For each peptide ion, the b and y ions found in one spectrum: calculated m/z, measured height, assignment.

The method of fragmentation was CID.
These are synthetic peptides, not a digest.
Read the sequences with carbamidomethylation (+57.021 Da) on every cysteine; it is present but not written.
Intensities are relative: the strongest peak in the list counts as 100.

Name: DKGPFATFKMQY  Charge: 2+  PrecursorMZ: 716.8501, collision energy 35
244.13	12	b2
301.15	8	b3
310.14	11	y2
359.18	2	b7++
398.20	2	b4
409.20	1	y6++
441.18	17	y3
518.25	9	y8++
545.27	17	b5
562.28	14	b10++
566.78	7	y9++
569.28	45	y4
595.29	13	y10++
616.31	44	b6
626.31	51	b11++
659.34	97	y11++
716.34	1	y5
717.36	2	b7
817.39	68	y6
864.43	32	b8
888.43	38	y7
992.52	47	b9
1035.50	9	y8
1123.56	38	b10
1132.55	42	y9
1189.57	100	y10
1251.62	2	b11
1317.67	1	y11

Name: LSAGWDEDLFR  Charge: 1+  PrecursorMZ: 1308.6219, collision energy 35
435.27	50	y3
515.26	2	b5
550.30	19	y4
630.29	2	b6
679.34	100	y5
759.33	3	b7
794.37	8	y6
874.36	6	b8
980.45	5	y7
987.44	4	b9
1037.47	15	y8
1108.51	30	y9
1134.51	3	b10
1195.54	7	y10

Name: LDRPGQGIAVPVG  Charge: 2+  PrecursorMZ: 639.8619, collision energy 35
229.12	1	b2
272.16	39	y3
362.69	1	b7++
371.23	3	y4
385.22	3	b3
419.23	1	b8++
442.27	1	y5
454.75	1	b9++
482.27	1	b4
504.29	10	b10++
525.81	1	y11++
539.29	1	b5
552.81	9	b11++
555.35	1	y6
602.35	24	b12++
612.37	1	y7
667.35	1	b6
724.37	1	b7
740.43	1	y8
797.45	1	y9
837.46	5	b8
894.50	4	y10
908.49	6	b9
1007.56	100	b10
1050.61	1	y11
1104.62	1	b11

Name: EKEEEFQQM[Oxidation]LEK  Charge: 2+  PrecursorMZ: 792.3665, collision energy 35
258.14	15	b2
276.16	8	y2
387.19	29	b3
389.24	13	y3
470.23	3	y7++
516.23	16	b4
536.27	27	y4
598.25	1	b9++
599.28	6	y9++
645.27	20	b5
664.33	54	y5
719.31	10	b11++
727.85	20	y11++
792.34	1	b6
792.39	1	y6
920.40	17	b7
939.46	100	y7
1048.46	10	b8
1068.50	71	y8
1195.49	7	b9
1197.55	57	y9
1308.58	19	b10
1326.59	79	y10
1437.62	33	b11

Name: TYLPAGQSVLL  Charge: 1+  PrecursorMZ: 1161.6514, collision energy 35
378.20	1	b3
431.29	1	y4
475.26	1	b4
546.29	9	b5
559.34	2	y5
603.31	1	b6
616.37	5	y6
687.40	1	y7
731.37	10	b7
784.46	100	y8
818.40	4	b8
897.54	36	y9
917.47	63	b9
1030.56	73	b10
1060.60	1	y10

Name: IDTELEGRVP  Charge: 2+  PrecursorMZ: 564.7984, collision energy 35
215.14	6	y2
229.12	3	b2
279.16	1	y5++
330.17	2	b3
335.70	1	y6++
371.24	3	y3
400.22	1	y7++
428.26	26	y4
450.74	10	y8++
457.73	25	b8++
459.21	9	b4
507.27	54	b9++
557.30	14	y5
572.29	2	b5
670.39	15	y6
701.34	13	b6
758.36	2	b7
799.43	4	y7
900.48	12	y8
914.46	20	b8
1013.53	100	b9
1015.51	4	y9

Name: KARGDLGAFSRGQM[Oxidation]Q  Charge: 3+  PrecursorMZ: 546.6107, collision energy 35
178.62	1	b3++
200.14	1	b2
207.13	1	b4++
264.65	6	b5++
294.11	15	y2
318.15	1	y5++
321.19	5	b6++
349.70	4	b7++
356.24	3	b3
361.67	5	y6++
385.22	47	b8++
413.26	1	b4
422.17	2	y3
435.20	20	y7++
458.75	60	b9++
470.72	5	y8++
479.19	7	y4
499.23	5	y9++
502.27	17	b10++
528.29	21	b5
555.77	3	y10++
580.32	27	b11++
608.83	15	b12++
613.29	2	y11++
635.29	11	y5
641.37	9	b6
672.86	60	b13++
698.39	9	b7
722.33	38	y6
746.38	100	b14++
755.36	26	y14++
769.43	21	b8
869.39	18	y7
916.50	3	b9
940.43	2	y8
997.45	2	y9
1003.53	1	b10
1110.54	2	y10
1159.63	1	b11
1216.65	1	b12

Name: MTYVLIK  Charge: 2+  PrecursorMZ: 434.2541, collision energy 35
147.11	3	y1
233.10	29	b2
260.20	4	y2
318.21	1	y5++
368.73	1	y6++
373.28	4	y3
396.16	1	b3
472.35	6	y4
495.23	2	b4
608.31	3	b5
635.41	100	y5
721.40	4	b6
736.46	66	y6

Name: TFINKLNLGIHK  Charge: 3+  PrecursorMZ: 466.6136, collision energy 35
142.59	1	y2++
147.11	1	y1
199.13	1	y3++
227.64	1	y4++
249.12	23	b2
284.17	2	y2
284.18	2	y5++
341.21	1	y6++
359.22	1	b6++
362.21	2	b3
397.26	2	y3
397.75	2	y7++
416.24	1	b7++
454.28	10	y4
461.80	1	y8++
472.78	1	b8++
476.25	1	b4
501.29	1	b9++
518.82	14	y9++
557.83	2	b10++
567.36	10	y5
575.36	100	y10++
604.35	1	b5
626.36	4	b11++
648.89	10	y11++
681.40	2	y6
717.43	1	b6
794.49	2	y7
831.47	1	b7
922.58	1	y8
944.56	1	b8
1001.58	1	b9
1036.63	1	y9
1114.66	1	b10

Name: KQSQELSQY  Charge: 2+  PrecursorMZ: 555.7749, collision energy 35
182.08	17	y1
257.16	4	b2
301.15	1	b5++
310.14	15	y2
344.19	10	b3
357.69	6	b6++
397.17	34	y3
401.21	13	b7++
465.24	33	b8++
472.25	11	b4
510.26	14	y4
601.29	24	b5
639.30	10	y5
714.38	100	b6
767.36	4	y6
801.41	39	b7
854.39	9	y7
929.47	60	b8
982.45	1	y8

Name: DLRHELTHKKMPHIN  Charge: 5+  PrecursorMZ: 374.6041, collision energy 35
133.06	4	y1
192.11	1	y3++
193.11	1	b3++
229.12	2	b2
240.63	1	y4++
246.14	2	y2
247.14	1	y6+++
261.64	6	b4++
289.16	1	b7+++
306.15	1	y5++
326.16	4	b5++
334.84	4	b8+++
369.20	1	y9+++
370.20	1	y6++
382.71	2	b6++
383.20	1	y3
385.22	2	b3
406.90	57	y10+++
420.24	5	b10+++
433.23	3	b7++
434.25	2	y7++
449.91	3	y11+++
463.92	100	b11+++
480.26	9	y4
495.60	2	y12+++
496.27	7	b12+++
501.76	1	b8++
502.78	3	y8++
522.28	2	b4
553.30	1	y9++
565.81	1	b9++
579.65	1	b14+++
585.33	1	y14+++
611.30	1	y5
629.85	1	b10++
651.32	1	b5
674.36	1	y11++
695.37	1	b11++
739.39	1	y6
743.90	1	b12++
764.40	1	b6
865.45	1	b7
867.49	1	y7
868.97	1	b14++
1002.51	1	b8
1004.55	1	y8

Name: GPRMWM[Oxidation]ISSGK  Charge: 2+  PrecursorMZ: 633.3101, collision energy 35
204.13	15	y2
246.14	4	y5++
291.17	30	y3
311.18	15	b3
378.20	66	y4
388.17	8	b6++
442.22	9	b4
478.22	9	y8++
488.23	11	b8++
491.28	34	y5
556.27	12	y9++
560.26	79	b10++
604.80	75	y10++
628.30	3	b5
638.32	3	y6
775.34	40	b6
824.40	34	y7
888.42	100	b7
955.44	10	y8
975.45	58	b8
1062.49	41	b9
1111.54	3	y9
1119.51	72	b10